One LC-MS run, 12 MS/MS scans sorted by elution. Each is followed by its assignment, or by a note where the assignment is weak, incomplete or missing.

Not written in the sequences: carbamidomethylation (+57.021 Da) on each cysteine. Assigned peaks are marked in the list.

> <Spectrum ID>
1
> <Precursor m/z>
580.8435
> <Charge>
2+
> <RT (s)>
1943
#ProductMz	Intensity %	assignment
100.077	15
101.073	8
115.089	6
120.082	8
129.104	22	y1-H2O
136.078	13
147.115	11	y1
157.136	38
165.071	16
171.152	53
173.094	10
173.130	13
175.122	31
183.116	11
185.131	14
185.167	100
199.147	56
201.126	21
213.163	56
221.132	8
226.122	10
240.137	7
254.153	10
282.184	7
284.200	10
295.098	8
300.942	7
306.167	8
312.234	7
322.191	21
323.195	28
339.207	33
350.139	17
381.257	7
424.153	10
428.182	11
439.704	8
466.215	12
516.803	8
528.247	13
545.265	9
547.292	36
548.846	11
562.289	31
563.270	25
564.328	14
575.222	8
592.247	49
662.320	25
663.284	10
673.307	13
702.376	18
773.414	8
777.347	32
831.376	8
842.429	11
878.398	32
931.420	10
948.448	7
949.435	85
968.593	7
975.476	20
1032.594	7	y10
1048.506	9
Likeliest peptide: KPVM(ox)LIGTGTK
Certainty: 0.45
Other candidates: other (0.55)

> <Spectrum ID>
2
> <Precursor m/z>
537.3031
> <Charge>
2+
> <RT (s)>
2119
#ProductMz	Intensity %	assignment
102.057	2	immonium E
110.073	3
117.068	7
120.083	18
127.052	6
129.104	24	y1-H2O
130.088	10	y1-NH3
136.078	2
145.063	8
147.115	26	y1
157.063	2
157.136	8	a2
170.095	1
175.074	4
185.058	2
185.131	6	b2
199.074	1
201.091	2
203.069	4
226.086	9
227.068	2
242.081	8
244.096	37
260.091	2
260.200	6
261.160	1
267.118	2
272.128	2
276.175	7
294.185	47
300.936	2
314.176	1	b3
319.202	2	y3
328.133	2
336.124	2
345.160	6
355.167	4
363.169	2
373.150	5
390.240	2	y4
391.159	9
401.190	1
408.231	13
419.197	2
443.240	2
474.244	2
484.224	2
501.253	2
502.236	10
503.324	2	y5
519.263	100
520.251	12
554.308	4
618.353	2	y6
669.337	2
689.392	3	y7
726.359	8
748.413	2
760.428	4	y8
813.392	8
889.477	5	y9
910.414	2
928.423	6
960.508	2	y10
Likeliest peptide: LAEAADLATAK
Certainty: 0.90
Other candidates: none close
Stretches of unproven order: T9-A10
Further peaks fit a co-eluting peptide: GSDSGDYMLK, charge 2, m/z 536.74; its peaks: b2 at 145.063; b3 at 260.091; y2 at 260.200; y4 at 554.308; y5 at 669.337; y6 at 726.359; y7 at 813.392; y8 at 928.423

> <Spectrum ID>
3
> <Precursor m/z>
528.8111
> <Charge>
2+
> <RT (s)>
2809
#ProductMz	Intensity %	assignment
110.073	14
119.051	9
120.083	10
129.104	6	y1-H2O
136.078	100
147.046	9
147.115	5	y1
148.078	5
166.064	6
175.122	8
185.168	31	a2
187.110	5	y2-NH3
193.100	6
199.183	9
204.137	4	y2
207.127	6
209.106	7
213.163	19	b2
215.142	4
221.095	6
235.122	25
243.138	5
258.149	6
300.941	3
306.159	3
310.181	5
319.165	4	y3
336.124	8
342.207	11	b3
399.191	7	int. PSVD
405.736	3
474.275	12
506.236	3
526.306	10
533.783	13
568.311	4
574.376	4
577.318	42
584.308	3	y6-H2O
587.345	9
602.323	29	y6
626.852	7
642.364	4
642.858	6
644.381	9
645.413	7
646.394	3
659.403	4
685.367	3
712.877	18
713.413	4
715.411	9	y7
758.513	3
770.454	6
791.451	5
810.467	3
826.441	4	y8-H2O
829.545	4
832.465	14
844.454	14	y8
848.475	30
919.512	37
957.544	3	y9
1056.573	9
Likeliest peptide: VLELPSVDGK
Certainty: 0.90
Other candidates: none close
Stretches of unproven order: P5-V7

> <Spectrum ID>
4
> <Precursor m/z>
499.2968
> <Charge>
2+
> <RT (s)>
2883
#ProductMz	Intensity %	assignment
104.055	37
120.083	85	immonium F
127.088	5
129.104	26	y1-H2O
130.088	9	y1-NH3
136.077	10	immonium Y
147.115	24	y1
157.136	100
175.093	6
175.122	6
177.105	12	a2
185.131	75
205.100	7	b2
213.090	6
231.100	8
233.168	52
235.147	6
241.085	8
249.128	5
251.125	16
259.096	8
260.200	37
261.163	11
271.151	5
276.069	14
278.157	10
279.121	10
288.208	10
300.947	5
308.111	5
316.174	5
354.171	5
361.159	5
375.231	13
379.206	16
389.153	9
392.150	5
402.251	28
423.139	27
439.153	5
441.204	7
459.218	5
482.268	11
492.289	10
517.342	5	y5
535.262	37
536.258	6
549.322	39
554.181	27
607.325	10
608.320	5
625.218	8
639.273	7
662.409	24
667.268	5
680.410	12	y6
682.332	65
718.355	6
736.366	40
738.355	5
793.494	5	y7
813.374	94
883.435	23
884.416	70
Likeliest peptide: GFIYAVTVK
Certainty: 0.90
Other candidates: none close
Stretches of unproven order: G1-F2, A5-V8
Further peaks fit a co-eluting peptide: LFEDITMK, charge 2, m/z 498.76; its peaks: b2 at 261.163; y2 at 278.157; y3 at 379.206; y4 at 492.289; y5 at 607.325; y6 at 736.366; y7 at 883.435

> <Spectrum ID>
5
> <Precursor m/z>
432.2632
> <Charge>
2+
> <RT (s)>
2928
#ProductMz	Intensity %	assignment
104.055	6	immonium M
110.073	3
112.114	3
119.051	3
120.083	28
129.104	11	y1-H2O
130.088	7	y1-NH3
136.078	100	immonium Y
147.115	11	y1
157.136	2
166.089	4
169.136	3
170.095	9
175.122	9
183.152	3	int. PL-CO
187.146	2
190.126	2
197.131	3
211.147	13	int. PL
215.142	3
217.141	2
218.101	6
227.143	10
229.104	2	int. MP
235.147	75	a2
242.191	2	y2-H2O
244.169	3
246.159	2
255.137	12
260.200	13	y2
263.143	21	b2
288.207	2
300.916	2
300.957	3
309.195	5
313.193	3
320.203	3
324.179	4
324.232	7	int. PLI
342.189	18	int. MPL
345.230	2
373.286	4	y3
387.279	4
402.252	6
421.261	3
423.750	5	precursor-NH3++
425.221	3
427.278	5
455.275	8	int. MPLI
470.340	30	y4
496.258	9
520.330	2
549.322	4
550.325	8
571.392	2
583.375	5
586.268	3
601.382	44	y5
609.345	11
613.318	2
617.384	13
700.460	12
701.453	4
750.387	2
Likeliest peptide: YVMPLIK
Certainty: 0.98
Other candidates: none close
Stretches of unproven order: Y1-V2

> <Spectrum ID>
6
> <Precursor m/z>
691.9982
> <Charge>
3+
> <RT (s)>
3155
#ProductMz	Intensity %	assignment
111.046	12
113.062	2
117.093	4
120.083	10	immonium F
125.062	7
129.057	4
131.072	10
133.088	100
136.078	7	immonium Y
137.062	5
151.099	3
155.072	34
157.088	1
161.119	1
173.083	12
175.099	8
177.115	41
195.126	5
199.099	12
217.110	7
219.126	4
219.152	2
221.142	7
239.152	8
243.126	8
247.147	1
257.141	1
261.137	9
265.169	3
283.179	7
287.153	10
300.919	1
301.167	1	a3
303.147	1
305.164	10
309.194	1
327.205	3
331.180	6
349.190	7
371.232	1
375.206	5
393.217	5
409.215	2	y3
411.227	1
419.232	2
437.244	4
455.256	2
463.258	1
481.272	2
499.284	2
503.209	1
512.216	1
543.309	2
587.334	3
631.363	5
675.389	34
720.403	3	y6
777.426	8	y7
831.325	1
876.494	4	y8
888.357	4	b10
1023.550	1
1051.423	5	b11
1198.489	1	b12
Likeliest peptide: DGRGEGSGDGYFVGPTIFDK
Certainty: 0.90
Other candidates: none close
Stretches of unproven order: D1-G10, P15-I17, F18-K20

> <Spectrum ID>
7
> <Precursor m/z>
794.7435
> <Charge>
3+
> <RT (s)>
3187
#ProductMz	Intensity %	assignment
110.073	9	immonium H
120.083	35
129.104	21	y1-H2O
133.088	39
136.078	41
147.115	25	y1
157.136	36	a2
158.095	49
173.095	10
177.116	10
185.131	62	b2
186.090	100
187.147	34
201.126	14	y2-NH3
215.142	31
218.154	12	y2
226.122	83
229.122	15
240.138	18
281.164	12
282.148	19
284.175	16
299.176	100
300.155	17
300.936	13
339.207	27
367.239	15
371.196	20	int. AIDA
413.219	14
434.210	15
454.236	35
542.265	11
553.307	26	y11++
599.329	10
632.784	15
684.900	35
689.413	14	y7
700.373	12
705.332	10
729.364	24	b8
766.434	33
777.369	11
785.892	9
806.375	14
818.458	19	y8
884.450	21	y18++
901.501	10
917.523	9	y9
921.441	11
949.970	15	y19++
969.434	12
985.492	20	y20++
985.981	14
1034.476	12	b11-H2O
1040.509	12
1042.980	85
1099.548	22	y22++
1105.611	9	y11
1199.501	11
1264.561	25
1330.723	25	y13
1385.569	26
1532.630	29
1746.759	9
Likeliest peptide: IAIDAMGGDHAPQSTVEGVMLAAK
Certainty: 0.99
Other candidates: none close
Stretches of unproven order: I1-A2, I3-D4, D9-A11, P12-Q13, S14-T15, G18-A22

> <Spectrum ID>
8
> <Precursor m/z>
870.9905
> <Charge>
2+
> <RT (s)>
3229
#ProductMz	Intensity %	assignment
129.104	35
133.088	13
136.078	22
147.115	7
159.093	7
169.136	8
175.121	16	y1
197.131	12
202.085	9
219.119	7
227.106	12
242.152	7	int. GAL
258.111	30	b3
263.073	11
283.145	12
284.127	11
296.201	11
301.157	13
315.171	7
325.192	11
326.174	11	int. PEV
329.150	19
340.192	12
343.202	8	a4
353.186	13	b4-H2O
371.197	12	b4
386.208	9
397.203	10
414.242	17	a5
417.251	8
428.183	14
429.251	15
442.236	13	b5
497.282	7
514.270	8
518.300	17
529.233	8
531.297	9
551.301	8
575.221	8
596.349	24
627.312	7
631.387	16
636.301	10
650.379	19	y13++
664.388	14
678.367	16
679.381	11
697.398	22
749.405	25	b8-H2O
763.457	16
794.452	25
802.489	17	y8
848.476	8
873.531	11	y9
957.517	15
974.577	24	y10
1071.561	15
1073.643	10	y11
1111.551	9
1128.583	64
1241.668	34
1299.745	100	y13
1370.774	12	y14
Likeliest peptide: EGALAPEVTAGLSTVAVR
Certainty: 0.90
Other candidates: none close
Stretches of unproven order: E1-A3, P6-E7, G11-V17
Further peaks fit a co-eluting peptide: DGKPVVTPSQDM(ox)VLGNYYLTLER, charge 3, m/z 871.12; its peaks: b3 at 301.157; y3 at 417.251; b5 at 497.282; y4 at 518.300; b6 at 596.349; y5 at 631.387; b7 at 697.398; b8 at 794.452; y7 at 957.517; y8 at 1071.561; y9 at 1128.583; y10 at 1241.668

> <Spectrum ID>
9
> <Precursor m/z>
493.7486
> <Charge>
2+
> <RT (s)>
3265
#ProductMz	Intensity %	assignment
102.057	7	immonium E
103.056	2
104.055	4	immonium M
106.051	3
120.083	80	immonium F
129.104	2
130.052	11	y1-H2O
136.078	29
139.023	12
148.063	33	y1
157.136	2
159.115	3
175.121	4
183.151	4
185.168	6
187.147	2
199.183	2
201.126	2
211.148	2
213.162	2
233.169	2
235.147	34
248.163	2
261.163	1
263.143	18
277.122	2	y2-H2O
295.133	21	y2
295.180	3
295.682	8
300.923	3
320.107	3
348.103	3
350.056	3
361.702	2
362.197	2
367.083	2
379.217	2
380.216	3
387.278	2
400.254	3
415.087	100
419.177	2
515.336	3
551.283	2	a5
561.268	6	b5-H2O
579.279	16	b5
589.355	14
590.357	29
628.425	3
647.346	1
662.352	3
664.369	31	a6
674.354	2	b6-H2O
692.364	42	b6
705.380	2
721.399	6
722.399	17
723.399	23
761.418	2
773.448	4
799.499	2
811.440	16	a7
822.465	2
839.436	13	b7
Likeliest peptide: RMFGSLFE
Certainty: 0.90
Other candidates: none close
Stretches of unproven order: R1-S5

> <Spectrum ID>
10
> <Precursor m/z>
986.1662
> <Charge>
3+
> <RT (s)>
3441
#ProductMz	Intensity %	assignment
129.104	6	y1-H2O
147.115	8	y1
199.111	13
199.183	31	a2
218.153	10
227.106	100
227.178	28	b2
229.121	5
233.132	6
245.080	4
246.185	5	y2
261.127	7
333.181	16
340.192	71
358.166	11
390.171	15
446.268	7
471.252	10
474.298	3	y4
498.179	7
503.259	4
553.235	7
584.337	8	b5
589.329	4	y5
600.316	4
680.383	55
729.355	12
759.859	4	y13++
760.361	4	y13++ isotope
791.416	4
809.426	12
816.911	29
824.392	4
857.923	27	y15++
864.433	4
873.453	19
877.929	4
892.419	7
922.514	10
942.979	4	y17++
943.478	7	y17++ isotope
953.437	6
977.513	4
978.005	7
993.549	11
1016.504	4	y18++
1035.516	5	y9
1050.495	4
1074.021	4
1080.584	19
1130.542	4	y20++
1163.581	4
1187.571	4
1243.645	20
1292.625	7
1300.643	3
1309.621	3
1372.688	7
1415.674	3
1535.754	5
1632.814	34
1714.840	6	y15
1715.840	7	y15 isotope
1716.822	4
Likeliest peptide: LIIDELNNM(ox)GIPVTNHMSMLDDEVVK
Certainty: 0.90
Other candidates: none close
Stretches of unproven order: I3-E5, G10-I11, P12-V13, T14-M17, S18-D21, E23-V24

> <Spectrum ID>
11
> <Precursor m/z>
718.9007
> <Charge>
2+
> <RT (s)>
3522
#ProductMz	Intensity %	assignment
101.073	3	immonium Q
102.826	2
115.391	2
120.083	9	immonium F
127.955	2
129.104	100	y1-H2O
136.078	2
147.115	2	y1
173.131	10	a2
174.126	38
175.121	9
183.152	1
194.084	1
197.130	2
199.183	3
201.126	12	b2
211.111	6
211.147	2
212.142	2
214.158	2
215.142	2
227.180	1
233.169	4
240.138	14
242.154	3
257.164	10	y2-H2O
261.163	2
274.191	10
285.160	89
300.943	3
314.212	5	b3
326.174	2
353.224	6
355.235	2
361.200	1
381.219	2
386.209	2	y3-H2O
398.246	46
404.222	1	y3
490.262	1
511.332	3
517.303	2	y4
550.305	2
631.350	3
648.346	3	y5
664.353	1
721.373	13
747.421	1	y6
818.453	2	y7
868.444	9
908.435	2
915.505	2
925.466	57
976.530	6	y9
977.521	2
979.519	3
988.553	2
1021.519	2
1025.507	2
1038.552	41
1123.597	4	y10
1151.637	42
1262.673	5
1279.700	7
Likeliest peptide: SLLFGTAVMLEQK
Certainty: 0.90
Other candidates: none close
Stretches of unproven order: S1-L2, G5-T6, E11-Q12

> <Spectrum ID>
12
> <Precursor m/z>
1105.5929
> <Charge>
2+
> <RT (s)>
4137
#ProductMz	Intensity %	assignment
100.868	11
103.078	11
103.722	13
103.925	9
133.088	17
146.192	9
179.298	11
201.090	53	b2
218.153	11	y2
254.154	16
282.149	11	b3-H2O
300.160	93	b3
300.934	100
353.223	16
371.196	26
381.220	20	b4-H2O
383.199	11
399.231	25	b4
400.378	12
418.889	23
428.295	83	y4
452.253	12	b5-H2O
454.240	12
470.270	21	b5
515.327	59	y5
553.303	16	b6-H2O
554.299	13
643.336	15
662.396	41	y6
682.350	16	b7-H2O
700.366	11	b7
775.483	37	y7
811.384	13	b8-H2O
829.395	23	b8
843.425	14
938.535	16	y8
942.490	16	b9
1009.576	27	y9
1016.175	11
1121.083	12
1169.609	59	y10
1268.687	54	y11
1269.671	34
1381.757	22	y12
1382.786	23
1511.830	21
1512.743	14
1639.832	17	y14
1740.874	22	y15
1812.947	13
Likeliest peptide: EAVVATEELVCAYLFSPLAK
Certainty: 0.50
Other candidates: EAVVATEELVCAYIFSPLAK (0.50)
The I/L forms fit the peaks equally well.

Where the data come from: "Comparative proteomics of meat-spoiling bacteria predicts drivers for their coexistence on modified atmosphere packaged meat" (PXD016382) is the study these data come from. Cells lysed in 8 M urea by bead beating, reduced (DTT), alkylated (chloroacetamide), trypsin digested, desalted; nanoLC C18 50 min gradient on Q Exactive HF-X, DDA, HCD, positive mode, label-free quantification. Proteins were proteolysed with trypsin. MS instrument: Q Exactive HF-X | fragmentation: HCD.